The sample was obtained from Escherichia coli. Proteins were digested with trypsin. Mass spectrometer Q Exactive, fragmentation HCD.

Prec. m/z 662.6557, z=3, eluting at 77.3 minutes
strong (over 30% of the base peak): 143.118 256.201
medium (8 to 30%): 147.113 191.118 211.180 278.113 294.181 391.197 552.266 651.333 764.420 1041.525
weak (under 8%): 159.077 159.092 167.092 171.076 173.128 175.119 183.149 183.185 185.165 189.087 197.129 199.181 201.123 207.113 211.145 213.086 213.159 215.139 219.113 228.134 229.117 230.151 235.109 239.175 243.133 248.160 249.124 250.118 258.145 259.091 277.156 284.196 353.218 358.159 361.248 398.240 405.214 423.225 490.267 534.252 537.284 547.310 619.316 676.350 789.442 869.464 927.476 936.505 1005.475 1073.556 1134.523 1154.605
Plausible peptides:
1. AFTSEEFTHFLEE(cam)LTK | 35%
2. none of these | 65%
Precursor neutral mass: 1984.945 Da
Peaks accounted for: 147.113 = y1 | 248.160 = y2 | 361.248 = y3 | 547.310 = y4 | 676.350 = y5 | 789.442 = y6 | 936.505 = y7 | 1073.556 = y8 | 537.284 = y8 2+ | 219.113 = b2 | 230.151 = y2-H2O | 191.118 = a2